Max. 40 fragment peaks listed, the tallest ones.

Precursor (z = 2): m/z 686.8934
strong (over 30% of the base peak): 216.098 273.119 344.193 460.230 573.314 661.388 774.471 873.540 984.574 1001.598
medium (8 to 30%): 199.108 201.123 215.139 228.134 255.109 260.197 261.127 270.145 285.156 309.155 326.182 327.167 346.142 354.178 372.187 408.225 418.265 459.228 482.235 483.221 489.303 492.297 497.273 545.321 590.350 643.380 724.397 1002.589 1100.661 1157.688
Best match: SGAGVQVLATASALK - confident
Modified residues: none; Elemental formula: C59H105N17O20; Calculated mass: 1371.7722 Da; Error: +0.0 ppm; Explained intensity: 72%; Backbone bonds with an ion: 11 of 14; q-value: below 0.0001; From protein: Coenzyme A biosynthesis bifunctional protein CoaBC (dfp, Q8KFW3); Organism: Chlorobaculum tepidum; Observed mass: 1371.772 Da
Marked peaks: 1001.60: y10 | 774.47: y8 | 873.54: y9 | 273.12: b4 | 661.39: y7 | 344.19: a5 | 984.57: y10-17 | 216.10: b3 | 590.35: y6 | 228.13: internal VQ | 418.27: y4 | 372.19: b5 | 285.16: internal GVQ | 354.18: b5-18 | 489.30: y5 | 1157.69: y12 | 1100.66: y11 | 482.24: b6-18 | 255.11: b4-18 | 260.20: y2 | 483.22: b6-17 | 492.30: y10-18^2 | 643.38: y14^2

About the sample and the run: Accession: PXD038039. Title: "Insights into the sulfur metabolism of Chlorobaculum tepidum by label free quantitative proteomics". Sample source (organism): Chlorobaculum tepidum TLS. Conditions of this sample: material: whole cell lysate; time: 40 hours post incubation. enzyme=trypsin. Dissociation method: HCD.